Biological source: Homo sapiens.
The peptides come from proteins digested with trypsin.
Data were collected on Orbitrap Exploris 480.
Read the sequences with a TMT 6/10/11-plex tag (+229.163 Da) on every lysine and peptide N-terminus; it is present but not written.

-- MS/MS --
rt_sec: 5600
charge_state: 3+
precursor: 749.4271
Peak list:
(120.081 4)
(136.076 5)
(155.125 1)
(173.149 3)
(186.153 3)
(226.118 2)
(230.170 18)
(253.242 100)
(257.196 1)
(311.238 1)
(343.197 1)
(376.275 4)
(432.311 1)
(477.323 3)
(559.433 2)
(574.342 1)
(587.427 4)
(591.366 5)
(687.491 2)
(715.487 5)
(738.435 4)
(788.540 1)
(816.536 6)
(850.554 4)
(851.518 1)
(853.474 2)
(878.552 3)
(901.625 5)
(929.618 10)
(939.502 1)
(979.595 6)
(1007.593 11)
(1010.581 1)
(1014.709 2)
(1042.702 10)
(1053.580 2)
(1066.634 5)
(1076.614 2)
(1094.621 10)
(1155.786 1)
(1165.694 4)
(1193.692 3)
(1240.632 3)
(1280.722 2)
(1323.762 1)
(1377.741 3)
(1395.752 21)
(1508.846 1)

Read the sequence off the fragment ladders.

The precursor ion at m/z 749.4271 carries charge 3+, so its neutral mass is 2245.259 Da.

y series | from C-terminus | start H2O + H+ (19.018):
y1 376.275: +357.257 = K(+229.16)
y2 477.323: +101.048 = T
y3 591.366: +114.043 = N
y4 738.435: +147.069 = F
y5 851.518: +113.083 = L/I
y7 1053.580: +202.062 = possibly A + M, or C + V, or D + S (order not shown)
From the last y ion up to MH+: 1192.69 = a gap that this step does not resolve

b series, N-terminal residue first, counted from a proton (1.007):
b1 587.427: +586.420 = K(+229.16) with the terminal +229.16
b2 715.487: +128.060 = Q
b3 878.552: +163.065 = Y
b4 1007.593: +129.041 = E
b5 1094.621: +87.028 = S
b6 1193.692: +99.071 = V
b7 1280.722: +87.030 = S
b8 1395.752: +115.030 = D
b9 1508.846: +113.094 = L/I

Matched peptide: KQYESVSDLFNTK. Calculated mass: 2245.256 Da. The ladders do not distinguish L from I.

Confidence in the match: very high
Marked peaks:
- 120.081: F immonium
- 136.076: Y immonium
- 230.170: cleaved tag
- 376.275: y1
- 477.323: y2
- 559.433: a1
- 574.342: y3-NH3
- 587.427: b1
- 591.366: y3
- 687.491: a2
- 715.487: b2
- 738.435: y4
- 850.554: a3
- 851.518: y5
- 878.552: b3
- 979.595: a4
- 1007.593: b4
- 1053.580: y7
- 1066.634: a5
- 1076.614: b5-H2O
- 1094.621: b5
- 1165.694: a6
- 1193.692: b6
- 1280.722: b7
- 1377.741: b8-H2O
- 1395.752: b8
- 1508.846: b9